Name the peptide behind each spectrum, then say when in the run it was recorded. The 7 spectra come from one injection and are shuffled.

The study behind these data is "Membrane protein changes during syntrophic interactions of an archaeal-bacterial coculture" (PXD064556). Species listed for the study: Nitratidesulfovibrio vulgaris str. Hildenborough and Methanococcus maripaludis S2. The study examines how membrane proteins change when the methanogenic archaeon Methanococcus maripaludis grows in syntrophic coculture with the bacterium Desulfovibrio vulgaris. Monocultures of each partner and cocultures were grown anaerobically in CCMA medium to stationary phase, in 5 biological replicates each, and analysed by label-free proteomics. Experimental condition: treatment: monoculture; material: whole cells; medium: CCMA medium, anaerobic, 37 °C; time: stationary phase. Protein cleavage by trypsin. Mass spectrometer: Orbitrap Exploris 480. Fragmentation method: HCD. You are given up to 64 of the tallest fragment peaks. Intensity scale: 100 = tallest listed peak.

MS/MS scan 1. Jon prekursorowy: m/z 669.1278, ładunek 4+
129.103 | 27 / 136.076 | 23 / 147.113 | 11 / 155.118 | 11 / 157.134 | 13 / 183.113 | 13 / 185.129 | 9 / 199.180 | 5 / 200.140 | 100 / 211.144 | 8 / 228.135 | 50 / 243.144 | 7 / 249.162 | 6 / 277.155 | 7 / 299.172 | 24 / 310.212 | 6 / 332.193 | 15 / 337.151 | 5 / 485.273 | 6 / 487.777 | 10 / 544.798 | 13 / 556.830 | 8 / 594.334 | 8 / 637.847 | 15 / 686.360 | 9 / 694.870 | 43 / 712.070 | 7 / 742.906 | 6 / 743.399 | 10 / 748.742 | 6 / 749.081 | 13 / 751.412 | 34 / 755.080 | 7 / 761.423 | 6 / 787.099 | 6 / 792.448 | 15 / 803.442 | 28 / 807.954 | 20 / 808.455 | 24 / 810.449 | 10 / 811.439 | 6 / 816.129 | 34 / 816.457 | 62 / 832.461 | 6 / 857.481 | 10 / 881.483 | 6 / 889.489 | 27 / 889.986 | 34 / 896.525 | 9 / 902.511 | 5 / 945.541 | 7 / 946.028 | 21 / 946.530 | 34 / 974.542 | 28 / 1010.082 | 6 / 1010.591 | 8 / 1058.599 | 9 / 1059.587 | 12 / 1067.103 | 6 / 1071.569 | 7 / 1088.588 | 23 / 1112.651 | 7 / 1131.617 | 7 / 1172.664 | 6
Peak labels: {"y1": 147.113, "y3": 332.193, "y8": 974.542, "y8²⁺": 487.777, "y9": 1088.588, "y9²⁺": 544.798, "y10²⁺": 594.334, "y11²⁺": 637.847, "y12²⁺": 694.870, "y13²⁺": 751.412, "y14²⁺": 807.954, "y15²⁺": 889.489, "y16²⁺": 946.028, "y17²⁺": 1010.082, "y18²⁺": 1067.103, "y19²⁺": 1131.617, "y20³⁺": 792.448, "y21³⁺": 816.129, "b2": 228.135, "b3": 299.172, "b8": 896.525, "b9": 1059.587, "b10": 1172.664, "y1-H2O": 129.103, "y9-NH3": 1071.569, "y12-NH3²⁺": 686.360, "y13-NH3²⁺": 742.906, "b16-H2O²⁺": 889.986, "a2": 200.140, "internal LA-CO": 157.134, "internal LA": 185.129, "internal NK": 243.144, "internal LY-CO": 249.162, "internal LY": 277.155, "internal LENK": 485.273, "imm Y": 136.076, "y14²⁺+i": 808.455, "y21³⁺+i": 816.457, "y16²⁺+i": 946.530, "y17²⁺+i": 1010.591}
Candidates:
  NLALENKLYLLNSVNPFRLEGQK (confidence 99%)
RT: 40.1 min

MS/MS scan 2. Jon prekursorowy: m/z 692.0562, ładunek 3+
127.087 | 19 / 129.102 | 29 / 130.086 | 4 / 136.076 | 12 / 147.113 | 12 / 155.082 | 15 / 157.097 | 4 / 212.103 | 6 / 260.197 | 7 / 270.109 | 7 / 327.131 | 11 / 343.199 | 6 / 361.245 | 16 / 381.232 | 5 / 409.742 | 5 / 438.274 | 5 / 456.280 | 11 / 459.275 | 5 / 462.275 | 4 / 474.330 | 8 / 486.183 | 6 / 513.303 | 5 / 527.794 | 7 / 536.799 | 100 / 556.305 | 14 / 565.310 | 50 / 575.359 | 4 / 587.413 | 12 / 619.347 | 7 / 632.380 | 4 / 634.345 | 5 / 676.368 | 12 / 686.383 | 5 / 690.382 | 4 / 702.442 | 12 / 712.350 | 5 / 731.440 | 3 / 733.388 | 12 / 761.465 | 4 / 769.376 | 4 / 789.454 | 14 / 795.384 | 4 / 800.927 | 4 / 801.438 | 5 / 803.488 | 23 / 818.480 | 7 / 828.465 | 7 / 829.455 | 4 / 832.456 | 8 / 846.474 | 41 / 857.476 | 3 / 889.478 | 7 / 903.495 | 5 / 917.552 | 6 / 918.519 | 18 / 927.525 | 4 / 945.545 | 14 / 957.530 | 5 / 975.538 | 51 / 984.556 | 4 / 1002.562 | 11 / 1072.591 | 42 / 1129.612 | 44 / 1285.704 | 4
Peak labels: {"y1": 147.113, "y2": 260.197, "y3": 361.245, "y4": 474.330, "y5": 587.413, "y6": 702.442, "y7": 803.488, "y8": 918.519, "y9": 975.538, "y10": 1072.591, "y10²⁺": 536.799, "y11": 1129.612, "y11²⁺": 565.310, "y13": 1285.704, "b3": 343.199, "b4": 456.280, "b5": 619.347, "b6": 676.368, "b7": 789.454, "b8": 846.474, "b9": 945.545, "b10": 1002.562, "y1-H2O": 129.102, "y1-NH3": 130.086, "y9-H2O": 957.530, "y10-H2O²⁺": 527.794, "y11-H2O²⁺": 556.305, "y13-H2O²⁺": 634.345, "y17-H2O²⁺": 857.476, "b4-H2O": 438.274, "b8-H2O": 828.465, "b8-NH3": 829.455, "b9-H2O": 927.525, "b10-H2O": 984.556, "a8": 818.480, "a9": 917.552, "precursor-NH3³⁺": 686.383, "internal GP-CO": 127.087, "internal GP": 155.082, "internal GV": 157.097, "internal GPG": 212.103, "internal PGD": 270.109, "internal GPGD": 327.131, "internal KIYG": 462.275, "internal PGDTD": 486.183, "imm Y": 136.076}
Candidates:
  VDKIYGIGVGPGDTDLLTLK (confidence 99%)
RT: 35.4 min

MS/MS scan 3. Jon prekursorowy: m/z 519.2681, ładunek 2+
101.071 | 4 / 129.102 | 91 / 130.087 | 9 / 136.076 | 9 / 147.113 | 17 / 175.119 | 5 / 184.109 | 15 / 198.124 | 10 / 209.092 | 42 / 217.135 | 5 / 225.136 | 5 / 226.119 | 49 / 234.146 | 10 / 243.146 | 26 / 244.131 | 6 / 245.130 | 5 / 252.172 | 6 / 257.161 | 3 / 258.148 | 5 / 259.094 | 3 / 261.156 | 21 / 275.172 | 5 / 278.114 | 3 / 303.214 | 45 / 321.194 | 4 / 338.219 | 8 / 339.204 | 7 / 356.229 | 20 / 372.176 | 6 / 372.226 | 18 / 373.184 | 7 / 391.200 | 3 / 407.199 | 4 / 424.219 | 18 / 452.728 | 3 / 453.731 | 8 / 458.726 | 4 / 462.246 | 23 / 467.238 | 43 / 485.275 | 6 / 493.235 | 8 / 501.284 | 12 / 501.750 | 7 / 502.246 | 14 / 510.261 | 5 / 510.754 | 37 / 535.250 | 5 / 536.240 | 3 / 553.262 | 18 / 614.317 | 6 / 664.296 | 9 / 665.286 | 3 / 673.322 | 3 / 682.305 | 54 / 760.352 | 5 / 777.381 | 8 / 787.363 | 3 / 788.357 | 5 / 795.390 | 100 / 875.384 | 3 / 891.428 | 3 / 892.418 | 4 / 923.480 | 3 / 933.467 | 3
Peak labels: {"y1": 147.113, "y2": 261.156, "y3": 424.219, "y4": 553.262, "y5": 682.305, "y6": 795.390, "y7": 923.480, "y7²⁺": 462.246, "b2": 243.146, "b3": 356.229, "b4": 485.275, "b5": 614.317, "b6": 777.381, "b7": 891.428, "y1-H2O": 129.102, "y1-NH3": 130.087, "y2-NH3": 244.131, "y4-H2O": 535.250, "y4-NH3": 536.240, "y5-H2O": 664.296, "y7-NH3²⁺": 453.731, "b2-H2O": 225.136, "b2-NH3": 226.119, "b3-H2O": 338.219, "b3-NH3": 339.204, "b6-NH3": 760.352, "precursor-H2O²⁺": 510.261, "precursor-NH3²⁺": 510.754, "internal EE": 259.094, "internal YN": 278.114, "internal LEE": 372.176, "imm Y": 136.076}
Candidates:
  NKLEEYNK (confidence 99%)
RT: 8.3 min

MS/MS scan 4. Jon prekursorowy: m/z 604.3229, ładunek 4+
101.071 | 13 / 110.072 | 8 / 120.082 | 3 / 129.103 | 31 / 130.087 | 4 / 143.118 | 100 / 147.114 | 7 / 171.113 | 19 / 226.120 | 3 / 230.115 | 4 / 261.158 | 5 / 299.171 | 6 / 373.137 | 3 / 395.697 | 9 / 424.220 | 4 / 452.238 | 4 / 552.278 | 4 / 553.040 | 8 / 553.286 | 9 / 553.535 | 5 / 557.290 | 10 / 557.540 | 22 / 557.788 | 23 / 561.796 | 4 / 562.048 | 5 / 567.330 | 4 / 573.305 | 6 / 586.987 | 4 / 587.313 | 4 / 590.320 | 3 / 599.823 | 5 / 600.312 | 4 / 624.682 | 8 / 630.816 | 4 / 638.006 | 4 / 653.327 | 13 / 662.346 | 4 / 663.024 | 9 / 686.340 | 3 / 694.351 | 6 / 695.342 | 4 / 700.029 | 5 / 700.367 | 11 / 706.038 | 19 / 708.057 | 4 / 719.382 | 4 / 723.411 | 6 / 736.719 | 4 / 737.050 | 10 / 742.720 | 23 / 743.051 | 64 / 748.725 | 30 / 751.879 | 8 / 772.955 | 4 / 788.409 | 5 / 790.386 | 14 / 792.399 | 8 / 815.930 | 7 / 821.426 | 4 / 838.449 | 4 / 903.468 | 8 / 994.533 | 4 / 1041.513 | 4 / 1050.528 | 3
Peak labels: {"y1": 147.114, "y2": 261.158, "y3": 424.220, "y4": 552.278, "y5": 653.327, "y6": 790.386, "y6²⁺": 395.697, "y7": 903.468, "y7²⁺": 452.238, "y9²⁺": 573.305, "y10²⁺": 630.816, "y11²⁺": 695.342, "y12²⁺": 751.879, "y13²⁺": 815.930, "y14³⁺": 586.987, "y15³⁺": 624.682, "y16³⁺": 663.024, "y17³⁺": 706.038, "y18³⁺": 748.725, "y18⁴⁺": 561.796, "b2": 171.113, "b3": 299.171, "y1-H2O": 129.103, "y1-NH3": 130.087, "y11-H2O²⁺": 686.340, "a2": 143.118, "precursor-H2O⁴⁺": 599.823, "internal TQ": 230.115, "internal QED": 373.137, "imm Q": 101.071, "imm H": 110.072, "y18⁴⁺+i": 562.048}
Candidates:
  GIQEDIKKLEDELLHTQYNK (confidence 99%)
RT: 43.0 min

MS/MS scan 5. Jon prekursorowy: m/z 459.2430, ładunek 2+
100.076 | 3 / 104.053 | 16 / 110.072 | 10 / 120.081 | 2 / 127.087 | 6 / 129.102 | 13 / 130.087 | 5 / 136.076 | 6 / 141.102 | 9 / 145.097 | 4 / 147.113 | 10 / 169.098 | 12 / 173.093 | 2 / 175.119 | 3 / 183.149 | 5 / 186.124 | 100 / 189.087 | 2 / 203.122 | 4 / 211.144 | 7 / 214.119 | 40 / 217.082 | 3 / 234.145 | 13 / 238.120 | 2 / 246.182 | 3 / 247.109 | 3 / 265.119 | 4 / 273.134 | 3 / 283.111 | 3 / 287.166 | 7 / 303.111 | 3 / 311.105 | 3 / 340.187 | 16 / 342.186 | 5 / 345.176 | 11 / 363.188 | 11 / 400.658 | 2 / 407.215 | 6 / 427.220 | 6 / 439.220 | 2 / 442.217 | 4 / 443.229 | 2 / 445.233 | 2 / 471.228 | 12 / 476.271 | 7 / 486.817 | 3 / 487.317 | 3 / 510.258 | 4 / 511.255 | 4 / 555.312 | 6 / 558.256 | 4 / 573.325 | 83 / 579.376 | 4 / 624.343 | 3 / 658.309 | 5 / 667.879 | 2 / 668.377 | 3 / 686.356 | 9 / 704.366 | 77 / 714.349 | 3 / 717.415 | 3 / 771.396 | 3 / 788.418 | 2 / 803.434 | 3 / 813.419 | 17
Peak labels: {"y1": 147.113, "y2": 234.145, "y3": 363.188, "y4": 476.271, "y5": 573.325, "y5²⁺": 287.166, "y6": 704.366, "y7": 803.434, "b2": 214.119, "b4": 442.217, "y1-H2O": 129.102, "y1-NH3": 130.087, "y3-H2O": 345.176, "y5-H2O": 555.312, "y6-H2O": 686.356, "a2": 186.124, "internal PL-CO": 183.149, "internal ES-CO": 189.087, "internal PL": 211.144, "internal ES": 217.082, "internal PLE": 340.187, "internal MPL": 342.186, "internal PLES": 427.220, "internal MPLE": 471.228, "imm M": 104.053}
Candidates:
  NVMPLESK (confidence 99%)
RT: 16.4 min

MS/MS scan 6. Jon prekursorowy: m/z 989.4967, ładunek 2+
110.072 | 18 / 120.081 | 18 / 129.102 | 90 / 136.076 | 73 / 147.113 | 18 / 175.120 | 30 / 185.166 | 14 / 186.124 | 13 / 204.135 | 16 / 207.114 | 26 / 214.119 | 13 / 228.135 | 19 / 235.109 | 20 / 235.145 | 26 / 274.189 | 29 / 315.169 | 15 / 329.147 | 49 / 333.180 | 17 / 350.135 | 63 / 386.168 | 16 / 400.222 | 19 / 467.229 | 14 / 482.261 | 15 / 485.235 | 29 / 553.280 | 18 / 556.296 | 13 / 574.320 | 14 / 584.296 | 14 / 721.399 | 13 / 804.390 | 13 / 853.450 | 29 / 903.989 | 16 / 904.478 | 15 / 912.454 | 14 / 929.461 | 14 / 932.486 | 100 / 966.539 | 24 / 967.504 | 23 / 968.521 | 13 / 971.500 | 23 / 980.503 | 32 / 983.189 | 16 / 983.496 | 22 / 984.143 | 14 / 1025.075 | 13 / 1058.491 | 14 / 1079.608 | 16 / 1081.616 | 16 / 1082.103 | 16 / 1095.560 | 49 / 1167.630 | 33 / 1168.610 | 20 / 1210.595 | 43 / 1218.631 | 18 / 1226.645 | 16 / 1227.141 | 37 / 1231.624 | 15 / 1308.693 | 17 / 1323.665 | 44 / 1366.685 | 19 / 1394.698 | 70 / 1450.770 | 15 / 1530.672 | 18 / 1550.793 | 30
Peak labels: {"y1": 147.113, "y2": 204.135, "y3": 333.180, "y5": 574.320, "y6": 721.399, "y8": 932.486, "y9": 1095.560, "y10": 1210.595, "y11": 1323.665, "y12": 1394.698, "y14": 1550.793, "b4": 329.147, "b6": 485.235, "b7": 584.296, "y1-H2O": 129.102, "y2-H2O": 186.124, "y3-H2O": 315.169, "b6-H2O": 467.229, "precursor-H2O²⁺": 980.503, "internal GGV": 214.119, "internal GVA": 228.135, "imm F": 120.081, "imm Y": 136.076}
Candidates:
  VDGGVGVALDYPNFQIEGK (confidence 90%)
RT: 35.3 min

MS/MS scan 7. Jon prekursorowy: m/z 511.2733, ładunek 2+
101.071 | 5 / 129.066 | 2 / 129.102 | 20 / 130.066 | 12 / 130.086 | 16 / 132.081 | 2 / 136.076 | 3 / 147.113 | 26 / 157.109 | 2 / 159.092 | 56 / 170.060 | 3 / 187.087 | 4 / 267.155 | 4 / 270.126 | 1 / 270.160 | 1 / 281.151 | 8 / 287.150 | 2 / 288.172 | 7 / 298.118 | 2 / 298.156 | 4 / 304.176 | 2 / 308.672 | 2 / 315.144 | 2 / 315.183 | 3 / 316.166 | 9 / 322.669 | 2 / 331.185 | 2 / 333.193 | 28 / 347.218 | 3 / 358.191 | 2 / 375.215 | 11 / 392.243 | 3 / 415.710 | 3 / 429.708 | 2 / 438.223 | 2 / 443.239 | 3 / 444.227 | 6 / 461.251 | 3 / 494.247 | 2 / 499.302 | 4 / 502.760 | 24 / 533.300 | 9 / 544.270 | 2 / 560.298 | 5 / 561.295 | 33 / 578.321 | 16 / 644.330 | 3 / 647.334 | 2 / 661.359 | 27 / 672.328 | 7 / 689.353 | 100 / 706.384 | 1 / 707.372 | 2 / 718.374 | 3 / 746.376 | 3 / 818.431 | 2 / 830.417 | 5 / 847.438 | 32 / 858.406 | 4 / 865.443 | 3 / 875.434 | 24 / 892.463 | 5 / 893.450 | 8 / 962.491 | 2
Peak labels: {"y1": 147.113, "y2": 333.193, "y3": 461.251, "y4": 647.334, "y5": 718.374, "y6": 865.443, "b2": 304.176, "b3": 375.215, "b4": 561.295, "b4²⁺": 281.151, "b5": 689.353, "b6": 875.434, "b6²⁺": 438.223, "y1-H2O": 129.102, "y1-NH3": 130.086, "y2-H2O": 315.183, "y2-NH3": 316.166, "y3-H2O": 443.239, "y3-NH3": 444.227, "b2-NH3": 287.150, "b3-NH3": 358.191, "b4-NH3": 544.270, "b5-NH3": 672.328, "b6-NH3": 858.406, "b6-NH3²⁺": 429.708, "a3": 347.218, "a4": 533.300, "a5": 661.359, "a6": 847.438, "precursor-NH3²⁺": 502.760, "internal WQ": 315.144, "imm Q": 101.071, "imm W": 159.092}
Candidates:
  RFAWQWK (confidence 99%)
RT: 27.8 min